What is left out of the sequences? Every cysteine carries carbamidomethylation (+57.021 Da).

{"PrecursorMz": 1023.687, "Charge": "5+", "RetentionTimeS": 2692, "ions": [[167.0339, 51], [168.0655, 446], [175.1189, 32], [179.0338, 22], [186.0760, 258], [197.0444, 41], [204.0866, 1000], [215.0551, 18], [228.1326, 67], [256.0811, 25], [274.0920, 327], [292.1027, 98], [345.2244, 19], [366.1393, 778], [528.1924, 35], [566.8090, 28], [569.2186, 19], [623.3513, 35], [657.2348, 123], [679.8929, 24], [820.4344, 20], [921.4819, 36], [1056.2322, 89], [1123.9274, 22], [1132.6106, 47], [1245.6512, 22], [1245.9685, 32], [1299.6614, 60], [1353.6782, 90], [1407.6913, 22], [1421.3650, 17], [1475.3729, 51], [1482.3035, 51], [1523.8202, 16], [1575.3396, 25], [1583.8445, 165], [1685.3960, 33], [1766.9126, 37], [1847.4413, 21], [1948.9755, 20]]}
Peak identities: 168.0655 is ox HexNAc-2H2O, 175.1189 is y1, 186.0760 is ox HexNAc-H2O, 204.0866 is ox HexNAc, 228.1326 is int(NL), 345.2244 is y3, 366.1393 is ox HexHexNAc, 528.1924 is ox Hex2HexNAc, 566.8090 is b10²⁺, 623.3513 is b11²⁺, 679.8929 is b12²⁺, 820.4344 is y7, 921.4819 is y8, 1056.2322 is Y1³⁺, 1123.9274 is Y2³⁺, 1132.6106 is b10, 1482.3035 is Y0²⁺, 1583.8445 is Y1²⁺, 1685.3960 is Y2²⁺, 1847.4413 is Y4²⁺
Ranked matches:
#1 LSLHRPALEDLLLGSEANLTCTLTGLR with an N-glycan of about 2150 Da, composition not settled, taking the precursor as the M+1 isotope peak	90%
Observed mass: 5113.399 Da

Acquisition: enzyme=trypsin. Peptides were fragmented with HCD.